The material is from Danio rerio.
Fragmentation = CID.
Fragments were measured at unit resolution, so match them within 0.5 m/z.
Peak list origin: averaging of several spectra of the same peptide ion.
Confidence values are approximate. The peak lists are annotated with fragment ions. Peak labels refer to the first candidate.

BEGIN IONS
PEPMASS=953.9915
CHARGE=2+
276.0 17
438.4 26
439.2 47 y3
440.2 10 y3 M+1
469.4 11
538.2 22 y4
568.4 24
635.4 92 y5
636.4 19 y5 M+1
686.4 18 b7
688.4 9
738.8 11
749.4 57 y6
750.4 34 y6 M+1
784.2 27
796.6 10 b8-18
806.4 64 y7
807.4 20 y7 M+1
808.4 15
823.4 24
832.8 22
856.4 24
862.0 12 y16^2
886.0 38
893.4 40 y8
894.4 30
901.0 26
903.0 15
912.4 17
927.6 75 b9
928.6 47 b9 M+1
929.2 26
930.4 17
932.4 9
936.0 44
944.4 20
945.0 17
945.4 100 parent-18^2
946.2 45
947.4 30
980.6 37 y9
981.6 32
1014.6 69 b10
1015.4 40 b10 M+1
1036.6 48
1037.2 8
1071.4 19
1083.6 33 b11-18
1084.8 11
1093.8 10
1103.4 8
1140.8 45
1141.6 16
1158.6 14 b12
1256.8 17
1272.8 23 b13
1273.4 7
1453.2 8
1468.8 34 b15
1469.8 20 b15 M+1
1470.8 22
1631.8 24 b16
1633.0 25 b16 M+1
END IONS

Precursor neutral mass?
It is 1905.968 Da, since (m/z − 1.00728) × 2 gives that value.

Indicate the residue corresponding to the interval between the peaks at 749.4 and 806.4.
They sit 57.0 apart, and that matches glycine (G) (residue mass 57.0).

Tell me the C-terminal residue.
Lysine, symbol K.

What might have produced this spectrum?
1. (ac)-AASLSLTQLSSGNPVYEK: 99%

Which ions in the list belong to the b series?
b7, b9, b10, b12, b13, b15 and b16.

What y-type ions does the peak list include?
y3, y4, y5, y6, y7, y8, y9 and y16.

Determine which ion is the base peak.
The peak at m/z 945.4 belongs to parent-18^2, i.e. the whole peptide after loss of water.